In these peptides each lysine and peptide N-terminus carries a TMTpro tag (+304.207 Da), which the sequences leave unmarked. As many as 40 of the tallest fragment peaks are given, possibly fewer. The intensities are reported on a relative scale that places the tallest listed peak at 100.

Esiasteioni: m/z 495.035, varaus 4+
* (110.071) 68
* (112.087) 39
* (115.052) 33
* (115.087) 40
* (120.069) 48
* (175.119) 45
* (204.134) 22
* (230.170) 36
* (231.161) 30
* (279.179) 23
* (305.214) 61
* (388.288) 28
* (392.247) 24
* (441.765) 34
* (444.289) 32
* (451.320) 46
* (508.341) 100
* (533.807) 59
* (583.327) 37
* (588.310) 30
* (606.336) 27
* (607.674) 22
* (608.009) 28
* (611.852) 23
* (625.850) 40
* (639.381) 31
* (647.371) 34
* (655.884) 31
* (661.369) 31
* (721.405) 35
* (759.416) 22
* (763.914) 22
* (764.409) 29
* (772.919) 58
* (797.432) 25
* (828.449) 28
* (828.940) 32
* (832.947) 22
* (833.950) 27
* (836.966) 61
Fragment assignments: y1 = 451.320, y2 = 508.341, y3 = 639.381, b1 2+ = 231.161, b13 2+ = 763.914, b6-NH3 2+ = 441.765, b8-NH3 2+ = 533.807, b10-NH3 2+ = 625.850, b11-NH3 2+ = 661.369, immonium R-NH3 = 112.087, intact tag = 305.214, b13 2+ M+1 = 764.409
Best match: RPAGGRPSPSAMGK, very likely
Modifications: only the fixed ones; Share of listed intensity explained: 36%; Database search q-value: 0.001; Organism: Homo sapiens; Neutral mass: 1976.111 Da

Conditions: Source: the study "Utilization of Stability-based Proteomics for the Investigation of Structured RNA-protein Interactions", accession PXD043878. Organism(s): Homo sapiens. The sample: strain: LNCaP; material: nuclear lysate. The peptides come from proteins digested with trypsin. Note that the data were acquired on Orbitrap Exploris 480 with HCD fragmentation.